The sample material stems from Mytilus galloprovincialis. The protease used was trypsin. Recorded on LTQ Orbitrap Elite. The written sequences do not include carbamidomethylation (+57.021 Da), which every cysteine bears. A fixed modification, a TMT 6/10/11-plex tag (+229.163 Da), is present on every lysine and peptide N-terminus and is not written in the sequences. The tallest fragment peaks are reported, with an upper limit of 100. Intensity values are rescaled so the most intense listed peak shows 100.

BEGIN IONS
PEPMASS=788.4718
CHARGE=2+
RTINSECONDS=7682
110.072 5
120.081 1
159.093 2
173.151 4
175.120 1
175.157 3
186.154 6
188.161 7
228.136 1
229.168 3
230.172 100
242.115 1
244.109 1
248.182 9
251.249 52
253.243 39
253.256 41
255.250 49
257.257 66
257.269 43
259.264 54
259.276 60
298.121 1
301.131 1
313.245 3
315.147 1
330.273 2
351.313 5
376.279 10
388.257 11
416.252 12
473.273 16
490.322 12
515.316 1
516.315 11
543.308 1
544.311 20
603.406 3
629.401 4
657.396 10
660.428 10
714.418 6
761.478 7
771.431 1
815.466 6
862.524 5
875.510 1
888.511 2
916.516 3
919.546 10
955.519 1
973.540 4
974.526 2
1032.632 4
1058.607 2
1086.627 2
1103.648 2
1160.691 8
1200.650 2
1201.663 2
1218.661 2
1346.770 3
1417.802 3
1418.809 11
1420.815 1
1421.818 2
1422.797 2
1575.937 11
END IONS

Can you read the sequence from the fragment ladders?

Precursor neutral mass is 1574.929 Da (m/z 788.4718, charge state 2+).

The y ladder begins at 19.018 (water plus a proton) and is read from the C-terminus:
y1 376.279: +357.261 = K(+229.16)
y2 490.322: +114.043 = N
y3 603.406: +113.084 = L/I
y4 660.428: +57.022 = G
y5 761.478: +101.050 = T
y6 862.524: +101.046 = T
y7 919.546: +57.022 = G
y8 1032.632: +113.086 = L/I
y? 1160.691: +128.059 = a gap that fits Q, or A + G (order open)
Step from the final y ion to the whole peptide (MH+): 415.25 = W with the terminal +229.16

Starting from a proton (1.007), the b series reads from the N-terminus:
b1 416.252: +415.245 = W with the terminal +229.16
b2 473.273: +57.021 = G
b3 544.311: +71.038 = A
b4 657.396: +113.085 = L/I
b5 714.418: +57.022 = G
b6 815.466: +101.048 = T
b7 916.516: +101.050 = T
b8 973.540: +57.024 = G
b9 1086.627: +113.087 = L/I
From the final b ion to the whole peptide (MH+ minus water): 471.30 = a gap that fits K(+229.16) + N (order open)

The assignment is WGALGTTGLNK, and calculation gives its mass as 1574.919 Da. The ladders do not distinguish L from I.

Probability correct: 0.99
What each peak is:
| m/z | ion |
|---|---|
| 159.093 | imm(W) |
| 230.172 | whole tag |
| 376.279 | y1 |
| 388.257 | a1 |
| 416.252 | b1 |
| 473.273 | b2 |
| 490.322 | y2 |
| 516.315 | a3 |
| 544.311 | b3 |
| 603.406 | y3 |
| 629.401 | a4 |
| 657.396 | b4 |
| 660.428 | y4 |
| 714.418 | b5 |
| 761.478 | y5 |
| 815.466 | b6 |
| 862.524 | y6 |
| 916.516 | b7 |
| 919.546 | y7 |
| 955.519 | b8-H2O |
| 973.540 | b8 |
| 1032.632 | y8 |
| 1086.627 | b9 |
| 1160.691 | y10 |
| 1575.937 | p |